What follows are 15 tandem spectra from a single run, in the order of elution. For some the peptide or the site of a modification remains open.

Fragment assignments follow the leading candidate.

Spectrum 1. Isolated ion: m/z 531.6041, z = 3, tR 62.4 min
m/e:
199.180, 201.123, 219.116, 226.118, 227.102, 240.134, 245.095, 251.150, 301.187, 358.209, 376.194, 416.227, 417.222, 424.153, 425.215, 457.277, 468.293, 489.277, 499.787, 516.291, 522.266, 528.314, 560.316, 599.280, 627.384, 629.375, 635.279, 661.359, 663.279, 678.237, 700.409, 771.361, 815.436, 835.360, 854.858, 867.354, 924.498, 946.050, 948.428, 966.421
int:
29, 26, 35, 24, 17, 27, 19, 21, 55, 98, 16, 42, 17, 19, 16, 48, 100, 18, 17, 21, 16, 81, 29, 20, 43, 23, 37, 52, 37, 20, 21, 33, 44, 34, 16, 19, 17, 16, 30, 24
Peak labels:
301.187	y3 +PGK
358.209	y4 +G
416.227	b4
522.266	y10-H2O²⁺
Candidates, best first: {"RGTTDERALM(ox)SGPGK picked at isotope +1": "35%", "none of these": "65%"}

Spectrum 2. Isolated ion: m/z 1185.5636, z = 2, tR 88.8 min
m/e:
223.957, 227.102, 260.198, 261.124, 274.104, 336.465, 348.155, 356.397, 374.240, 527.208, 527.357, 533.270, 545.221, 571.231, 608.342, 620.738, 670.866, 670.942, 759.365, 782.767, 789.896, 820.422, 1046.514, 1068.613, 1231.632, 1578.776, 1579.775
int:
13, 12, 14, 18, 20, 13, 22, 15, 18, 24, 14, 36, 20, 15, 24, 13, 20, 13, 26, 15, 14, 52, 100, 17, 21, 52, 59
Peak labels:
260.198	y2 +LK
374.240	y3 +N
608.342	y5 +YA
820.422	y7 +PD
1046.514	y9 +PE
1231.632	y11 +GK
1578.776	y14 +PYS
789.896	y14²⁺
545.221	b6-H2O
227.102	internal-PE
261.124	internal-PY
274.104	internal-SEG
348.155	internal-PYS
533.270	internal-PYSGK
1579.775	y14+i
Candidates, best first: {"TTSEGSIDPYSGKPEPDYANLK picked at isotope +1": "90%"}
Modified residues: none

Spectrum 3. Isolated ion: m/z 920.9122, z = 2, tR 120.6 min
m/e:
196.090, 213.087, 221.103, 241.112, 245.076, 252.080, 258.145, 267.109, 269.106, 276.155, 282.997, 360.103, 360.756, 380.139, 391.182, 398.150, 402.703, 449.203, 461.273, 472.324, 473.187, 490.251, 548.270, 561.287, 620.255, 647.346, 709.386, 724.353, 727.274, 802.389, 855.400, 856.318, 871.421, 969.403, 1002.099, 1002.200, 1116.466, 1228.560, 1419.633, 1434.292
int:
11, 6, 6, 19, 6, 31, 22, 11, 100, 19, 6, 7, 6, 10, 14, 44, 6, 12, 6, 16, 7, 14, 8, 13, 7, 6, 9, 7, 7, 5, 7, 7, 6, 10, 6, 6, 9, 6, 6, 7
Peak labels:
276.155	y2 +EK
391.182	y3 +D
490.251	y4 +V
561.287	y5 +A
724.353	y6 +Y
871.421	y7 +F
269.106	b2 +MH
398.150	b3 +E
727.274	b6 +VDD
856.318	b7 +E
969.403	b8 +L
1116.466	b9 +F
258.145	y2-H2O
548.270	y9-H2O²⁺
380.139	b3-H2O
241.112	a2
245.076	internal-DE
267.109	internal-HE
360.103	internal-DDE
449.203	internal-YAVD
473.187	internal-DDEL
Candidates, best first: {"MHEVDDELFYAVDEK picked at isotope +1": "99%"}
Modified residues: none

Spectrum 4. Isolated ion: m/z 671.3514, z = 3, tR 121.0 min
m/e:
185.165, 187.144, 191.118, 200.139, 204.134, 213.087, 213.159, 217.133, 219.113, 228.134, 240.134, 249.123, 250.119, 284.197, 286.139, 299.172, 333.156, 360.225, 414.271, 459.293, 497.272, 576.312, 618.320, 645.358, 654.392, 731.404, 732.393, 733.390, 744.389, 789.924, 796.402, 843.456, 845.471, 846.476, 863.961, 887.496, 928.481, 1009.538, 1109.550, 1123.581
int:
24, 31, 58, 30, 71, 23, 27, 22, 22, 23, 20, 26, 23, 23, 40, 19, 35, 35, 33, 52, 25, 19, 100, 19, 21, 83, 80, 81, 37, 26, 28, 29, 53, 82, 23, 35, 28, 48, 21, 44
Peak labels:
204.134	y2 +GK
414.271	y4 +PI
744.389	y7 +DQS
843.456	y8 +V
1109.550	y10 +EH
733.390	y13²⁺ +EKV
789.924	y14²⁺ +I
286.139	b3 +GVE
Candidates, best first: {"GVEFIEKVEHVDQSPIGK picked at isotope +1": "90%"}
Modified residues: none

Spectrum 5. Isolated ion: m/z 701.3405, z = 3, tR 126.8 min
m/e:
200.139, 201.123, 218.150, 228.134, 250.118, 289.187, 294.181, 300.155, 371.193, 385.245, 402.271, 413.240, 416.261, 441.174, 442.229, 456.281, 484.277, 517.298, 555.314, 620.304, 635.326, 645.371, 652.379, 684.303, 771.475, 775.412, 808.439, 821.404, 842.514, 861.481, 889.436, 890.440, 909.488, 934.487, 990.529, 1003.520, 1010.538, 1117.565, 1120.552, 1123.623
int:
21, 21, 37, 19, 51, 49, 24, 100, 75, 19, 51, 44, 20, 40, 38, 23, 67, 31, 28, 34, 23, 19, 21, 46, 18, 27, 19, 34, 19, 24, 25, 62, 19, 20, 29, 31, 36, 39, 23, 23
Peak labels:
684.303	y6
635.326	b7
821.404	b8 +W
934.487	b9 +L
1120.552	b11 +AD
620.304	y6-CH4SO
Candidates, best first: {"AVNAAHAWLADANLN(deam)GAFM(ox)K": "25%", "none of these": "75%"}

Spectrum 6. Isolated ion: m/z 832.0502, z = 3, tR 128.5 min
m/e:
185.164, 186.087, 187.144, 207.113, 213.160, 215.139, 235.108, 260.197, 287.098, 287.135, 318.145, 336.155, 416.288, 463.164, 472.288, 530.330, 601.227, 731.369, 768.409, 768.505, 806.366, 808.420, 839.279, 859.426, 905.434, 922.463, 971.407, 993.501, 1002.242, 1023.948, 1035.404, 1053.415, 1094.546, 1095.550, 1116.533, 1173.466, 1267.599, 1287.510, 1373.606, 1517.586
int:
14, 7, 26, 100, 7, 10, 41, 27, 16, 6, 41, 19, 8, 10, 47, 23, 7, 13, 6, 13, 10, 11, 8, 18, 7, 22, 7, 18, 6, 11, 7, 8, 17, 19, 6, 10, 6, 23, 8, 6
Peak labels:
260.197	y2 +LK
416.288	y4 +GV
530.330	y5 +N
808.420	y7 +YD
922.463	y8 +N
993.501	y9 +A
1094.546	y10 +T
235.108	b2 +SF
336.155	b3 +T
971.407	b9
1173.466	b11 +SD
1287.510	b12 +N
905.434	y8-NH3
318.145	b3-H2O
207.113	a2
185.164	internal-VL-CO
186.087	internal-AN
187.144	internal-TI-CO
213.160	internal-VL
215.139	internal-TI
287.098	internal-GDN
287.135	internal-TAN
1095.550	y10+i
Candidates, best first: {"SFTIGDNVDSDNITANYDNGVLK plus a sodium ion in place of a proton (+21.982 Da), site not determined": "90%"}

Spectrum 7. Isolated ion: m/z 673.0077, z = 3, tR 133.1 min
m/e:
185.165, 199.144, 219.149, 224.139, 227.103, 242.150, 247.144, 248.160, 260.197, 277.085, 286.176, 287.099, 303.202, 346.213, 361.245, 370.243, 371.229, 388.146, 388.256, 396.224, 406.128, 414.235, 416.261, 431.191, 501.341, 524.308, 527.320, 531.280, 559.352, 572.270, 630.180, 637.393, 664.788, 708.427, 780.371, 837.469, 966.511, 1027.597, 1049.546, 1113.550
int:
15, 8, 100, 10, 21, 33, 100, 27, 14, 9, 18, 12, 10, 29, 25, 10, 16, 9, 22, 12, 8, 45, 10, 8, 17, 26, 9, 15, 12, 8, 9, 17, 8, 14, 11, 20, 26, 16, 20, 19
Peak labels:
248.160	y2 +TK
361.245	y3 +L
524.308	y4 +Y
637.393	y5 +L
708.427	y6 +A
837.469	y7 +E
966.511	y8 +E
1113.550	y9 +M(ox)
247.144	b2 +VF
346.213	b3 +V
1049.546	y9-CH4SO
219.149	a2
199.144	internal-VV
277.085	internal-M(ox)E
287.099	internal-GGGD
406.128	internal-M(ox)EE
Candidates, best first: {"VFVVGGGDTAM(ox)EEALYLTK picked at isotope +1": "99%"}
Modified residues: oxidation on M11

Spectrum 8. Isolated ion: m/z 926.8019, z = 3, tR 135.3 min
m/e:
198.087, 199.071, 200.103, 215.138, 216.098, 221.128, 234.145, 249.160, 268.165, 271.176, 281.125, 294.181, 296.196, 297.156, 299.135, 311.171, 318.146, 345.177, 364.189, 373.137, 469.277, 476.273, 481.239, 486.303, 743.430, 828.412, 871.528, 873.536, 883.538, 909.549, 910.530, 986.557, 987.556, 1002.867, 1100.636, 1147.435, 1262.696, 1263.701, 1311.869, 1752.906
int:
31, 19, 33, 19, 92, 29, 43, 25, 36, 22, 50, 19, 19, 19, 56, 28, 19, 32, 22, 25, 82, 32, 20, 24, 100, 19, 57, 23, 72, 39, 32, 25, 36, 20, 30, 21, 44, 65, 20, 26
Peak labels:
234.145	y2 +SK
476.273	y4 +IE
743.430	y7 +PAV
871.528	y8 +K
986.557	y9 +D
1262.696	y11 +YL
216.098	b2 +NT
345.177	y3-H2O
198.087	b2-H2O
199.071	b2-NH3
299.135	b3-H2O
200.103	internal-GAA
268.165	internal-PAV
364.189	internal-TVY
987.556	y9+i
1263.701	y11+i
Candidates, best first: {"NTTFSLGAAYSSDTVYLDKPAVIESK picked at isotope +1": "90%"}
Modified residues: none

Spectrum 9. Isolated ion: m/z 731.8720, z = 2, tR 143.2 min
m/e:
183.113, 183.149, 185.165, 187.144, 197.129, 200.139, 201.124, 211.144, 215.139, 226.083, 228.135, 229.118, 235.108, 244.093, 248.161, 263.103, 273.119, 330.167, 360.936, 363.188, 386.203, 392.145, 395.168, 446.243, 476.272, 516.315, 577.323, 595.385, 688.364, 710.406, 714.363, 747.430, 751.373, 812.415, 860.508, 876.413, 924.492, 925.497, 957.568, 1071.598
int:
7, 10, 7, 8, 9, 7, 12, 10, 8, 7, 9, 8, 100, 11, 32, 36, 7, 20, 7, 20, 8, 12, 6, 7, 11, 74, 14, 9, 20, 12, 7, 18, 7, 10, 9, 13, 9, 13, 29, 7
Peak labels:
248.161	y2 +TK
363.188	y3 +N(deam)
476.272	y4 +I
577.323	y5 +T
747.430	y7 +GL
860.508	y8 +L
957.568	y9 +P
1071.598	y10 +N
263.103	b2 +DF
392.145	b3 +E
235.108	a2
183.149	internal-PL-CO
187.144	internal-LT-CO
197.129	internal-LT-H2O
201.124	internal-IN(deam)-CO
211.144	internal-PL
215.139	internal-LT
226.083	internal-EN-H2O
229.118	internal-IN(deam)
244.093	internal-EN
330.167	internal-TIN(deam)
595.385	internal-PLGLTI
Candidates, best first: {"DFENPLGLTIN(deam)TK": "99%"}
Modified residues: deamidation on N11

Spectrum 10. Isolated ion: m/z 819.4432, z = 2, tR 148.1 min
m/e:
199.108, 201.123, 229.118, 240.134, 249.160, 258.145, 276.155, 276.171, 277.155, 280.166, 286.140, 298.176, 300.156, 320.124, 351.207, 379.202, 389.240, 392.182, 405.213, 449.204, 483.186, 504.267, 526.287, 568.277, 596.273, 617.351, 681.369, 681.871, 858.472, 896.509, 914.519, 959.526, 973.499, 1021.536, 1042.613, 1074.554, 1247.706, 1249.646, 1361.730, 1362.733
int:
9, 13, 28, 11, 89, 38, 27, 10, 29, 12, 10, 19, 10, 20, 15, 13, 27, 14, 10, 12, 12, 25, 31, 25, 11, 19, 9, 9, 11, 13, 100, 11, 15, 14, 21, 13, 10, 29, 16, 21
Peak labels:
276.155	y2 +EK
389.240	y3 +L
504.267	y4 +D
617.351	y5 +I
914.519	y8 +PTV
1042.613	y9 +K
1361.730	y12 +DGF
681.369	y12²⁺
277.155	b2 +YL
392.182	b3 +D
449.204	b4 +G
596.273	b5 +F
1021.536	b9
1249.646	b11 +ID
1362.733	b12 +L
681.871	b12²⁺
258.145	y2-H2O
896.509	y8-H2O
249.160	a2
568.277	a5
199.108	internal-PT
201.123	internal-TV
229.118	internal-LD
276.171	internal-FK
280.166	internal-PTV-H2O
286.140	internal-LDG
298.176	internal-PTV
320.124	internal-DGF
526.287	internal-PTVID
Candidates, best first: {"YLDGFKPTVIDLEK": "99%"}
Modified residues: none; Cleavage: one end was not made by the enzyme

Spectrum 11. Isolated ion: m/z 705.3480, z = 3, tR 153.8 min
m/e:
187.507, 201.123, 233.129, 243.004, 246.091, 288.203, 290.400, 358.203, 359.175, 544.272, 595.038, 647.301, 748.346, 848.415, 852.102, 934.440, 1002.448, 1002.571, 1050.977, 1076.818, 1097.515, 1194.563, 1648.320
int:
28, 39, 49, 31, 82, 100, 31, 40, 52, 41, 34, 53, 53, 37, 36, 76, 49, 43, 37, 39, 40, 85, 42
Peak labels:
288.203	y2 +LR
647.301	y5 +DED
748.346	y6 +T
934.440	y8 +SV
1097.515	y9 +Y
1194.563	y10 +P
246.091	b2 +MN
359.175	b3 +I
201.123	internal-VT
Candidates, best first: {"MNIYIGNLPYSVTDEDLR picked at isotope +1": "90%"}
Modified residues: none

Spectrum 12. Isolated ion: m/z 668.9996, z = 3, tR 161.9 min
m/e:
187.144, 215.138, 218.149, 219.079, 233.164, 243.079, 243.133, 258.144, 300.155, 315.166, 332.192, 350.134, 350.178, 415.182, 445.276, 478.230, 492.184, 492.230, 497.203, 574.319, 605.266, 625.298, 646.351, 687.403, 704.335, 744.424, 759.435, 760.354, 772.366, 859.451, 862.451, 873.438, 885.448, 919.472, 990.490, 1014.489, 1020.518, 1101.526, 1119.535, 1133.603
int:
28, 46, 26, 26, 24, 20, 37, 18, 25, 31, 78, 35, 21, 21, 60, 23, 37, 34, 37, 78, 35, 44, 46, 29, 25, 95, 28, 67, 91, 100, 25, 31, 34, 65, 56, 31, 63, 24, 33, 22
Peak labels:
218.149	y2 +AK
332.192	y3 +N
445.276	y4 +I
574.319	y5 +E
687.403	y6 +L
744.424	y7 +G
859.451	y8 +D
990.490	y9 +M
1119.535	y10 +E
478.230	b4
625.298	b5 +F
772.366	b6 +F
885.448	b7 +I
1014.489	b8 +E
315.166	y3-NH3
1101.526	y10-H2O
215.138	internal-IE-CO
243.133	internal-IE
300.155	internal-GLE
350.134	internal-SDF
415.182	internal-DGLE
497.203	internal-SDFF
Candidates, best first: {"FKSDFFIEMDGLEINAK picked at isotope +1": "99%"}
Modified residues: none

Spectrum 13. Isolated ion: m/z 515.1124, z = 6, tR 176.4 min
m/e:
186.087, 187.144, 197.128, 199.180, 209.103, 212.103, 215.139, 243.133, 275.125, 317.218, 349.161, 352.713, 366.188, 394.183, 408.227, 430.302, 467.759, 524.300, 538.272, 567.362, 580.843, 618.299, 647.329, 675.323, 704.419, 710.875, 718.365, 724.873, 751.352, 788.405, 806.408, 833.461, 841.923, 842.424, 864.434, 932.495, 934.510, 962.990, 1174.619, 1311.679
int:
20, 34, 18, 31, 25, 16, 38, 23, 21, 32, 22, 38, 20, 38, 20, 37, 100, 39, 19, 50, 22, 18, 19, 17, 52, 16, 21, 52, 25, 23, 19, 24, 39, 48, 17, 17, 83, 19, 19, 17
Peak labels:
317.218	y3 +GIK
430.302	y4 +L
567.362	y5 +H
704.419	y6 +H
352.713	y6²⁺
833.461	y7 +E
934.510	y8 +T
467.759	y8²⁺
524.300	y9²⁺ +I
580.843	y10²⁺ +L
186.087	b2 +AN
394.183	b4 +AH
718.365	b7 +PNI
932.495	b9 +TL
1174.619	b11 +LE
1311.679	b12 +H
724.873	b13²⁺ +H
806.408	b14²⁺ +Y
841.923	b15²⁺ +A
962.990	b17²⁺ +LE
408.227	y7-H2O²⁺
366.188	a4
187.144	internal-IT-CO
197.128	internal-IT-H2O
209.103	internal-AH
212.103	internal-PN
215.139	internal-IT
243.133	internal-LE
275.125	internal-HH
349.161	internal-HPN
842.424	b15²⁺+i
Candidates, best first: {"ANAHPNITLLEHHYALELITEHHLGIK picked at isotope +1": "99%"}
Modified residues: none

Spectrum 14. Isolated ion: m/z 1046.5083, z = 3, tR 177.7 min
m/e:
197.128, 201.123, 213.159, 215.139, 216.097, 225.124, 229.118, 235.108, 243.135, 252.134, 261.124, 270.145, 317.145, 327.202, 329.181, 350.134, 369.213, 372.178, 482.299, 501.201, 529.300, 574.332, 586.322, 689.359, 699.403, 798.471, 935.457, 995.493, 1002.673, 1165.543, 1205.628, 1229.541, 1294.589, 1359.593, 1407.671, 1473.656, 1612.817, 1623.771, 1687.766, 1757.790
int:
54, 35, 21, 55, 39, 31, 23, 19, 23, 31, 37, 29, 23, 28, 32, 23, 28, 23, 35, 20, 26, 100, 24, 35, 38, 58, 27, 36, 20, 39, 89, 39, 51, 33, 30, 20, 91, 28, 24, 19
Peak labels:
995.493	y9
1205.628	y11 +PI
1612.817	y14 +PYF
243.135	b2 +EI
372.178	b3 +E
225.124	b2-H2O
215.139	a2
350.134	internal-DFS
Candidates, best first: {"EIEIDFSLDYADIPYFPISTVETHHGK picked at isotope +1": "60%", "none of these": "40%"}

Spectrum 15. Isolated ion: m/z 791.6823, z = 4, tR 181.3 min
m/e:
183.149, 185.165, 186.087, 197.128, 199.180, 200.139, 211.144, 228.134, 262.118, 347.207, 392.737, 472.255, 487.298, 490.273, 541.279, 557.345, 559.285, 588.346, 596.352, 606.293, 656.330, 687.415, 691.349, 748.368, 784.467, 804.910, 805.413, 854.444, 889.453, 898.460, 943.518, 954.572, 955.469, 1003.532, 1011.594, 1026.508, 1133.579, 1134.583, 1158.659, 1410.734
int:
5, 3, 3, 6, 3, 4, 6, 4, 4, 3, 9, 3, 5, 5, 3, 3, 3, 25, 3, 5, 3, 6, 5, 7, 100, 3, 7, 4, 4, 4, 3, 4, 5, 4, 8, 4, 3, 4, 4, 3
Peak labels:
487.298	y5
588.346	y6 +T
687.415	y7 +V
784.467	y8 +P
392.737	y8²⁺
954.572	y10 +GI
1011.594	y11 +G
1158.659	y12 +F
955.469	b8
1026.508	b9 +A
606.293	b11²⁺ +QG
691.349	b13²⁺ +VA
748.368	b14²⁺ +N
804.910	b15²⁺ +I
854.444	b16²⁺ +V
1133.579	b22²⁺
889.453	b17-NH3²⁺
183.149	internal-PL-CO
186.087	internal-QG
197.128	internal-PV
200.139	internal-NI-CO
211.144	internal-PL
228.134	internal-NI
262.118	internal-FGG
472.255	internal-PLFGG
805.413	b15²⁺+i
Candidates, best first: {"HKSNM(ox)ELVAQGVANIVSPLFGGIPVTGAIAR picked at isotope +1": "98%"}
Modified residues: oxidation on M5

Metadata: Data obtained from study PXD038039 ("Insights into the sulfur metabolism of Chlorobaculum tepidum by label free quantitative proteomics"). Sample species: Chlorobaculum tepidum TLS. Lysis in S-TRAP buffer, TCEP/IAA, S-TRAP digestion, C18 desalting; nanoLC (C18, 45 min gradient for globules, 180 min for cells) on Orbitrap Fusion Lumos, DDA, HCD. Conditions of this sample: material: whole cell lysate; time: 20 hours post incubation. Proteolysis: trypsin. Fragmented by HCD.